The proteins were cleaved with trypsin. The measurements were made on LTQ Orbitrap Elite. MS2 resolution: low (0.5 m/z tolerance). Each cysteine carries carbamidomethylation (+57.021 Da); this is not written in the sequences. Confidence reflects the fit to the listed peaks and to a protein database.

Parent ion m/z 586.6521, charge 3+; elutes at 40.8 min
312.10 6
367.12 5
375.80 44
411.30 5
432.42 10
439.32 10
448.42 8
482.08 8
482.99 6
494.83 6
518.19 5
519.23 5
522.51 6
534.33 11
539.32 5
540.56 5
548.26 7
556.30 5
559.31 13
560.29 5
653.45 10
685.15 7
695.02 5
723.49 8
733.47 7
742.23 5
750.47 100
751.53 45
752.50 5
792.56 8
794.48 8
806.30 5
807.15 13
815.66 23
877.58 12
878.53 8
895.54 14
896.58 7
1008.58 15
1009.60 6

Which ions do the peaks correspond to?
312.10 → y2 +HR
411.30 → y3 +V
539.32 → y4 +Q
653.45 → y5 +N
750.47 → y6 +P
375.80 → y6++
432.42 → y7++ +L
815.66 → y14++
519.23 → b4
723.49 → b6 +GF
794.48 → b7 +A
895.54 → b8 +T
448.42 → b8++
1008.58 → b9 +L
792.56 → b14++
733.47 → y6-NH3
559.31 → b5-NH3
877.58 → b8-H2O
439.32 → b8-H2O++
560.29 → b5-NH3 isotope
896.58 → b8 isotope
1009.60 → b9 isotope

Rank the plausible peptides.
* KQYVGFATLPNQVHR, 99%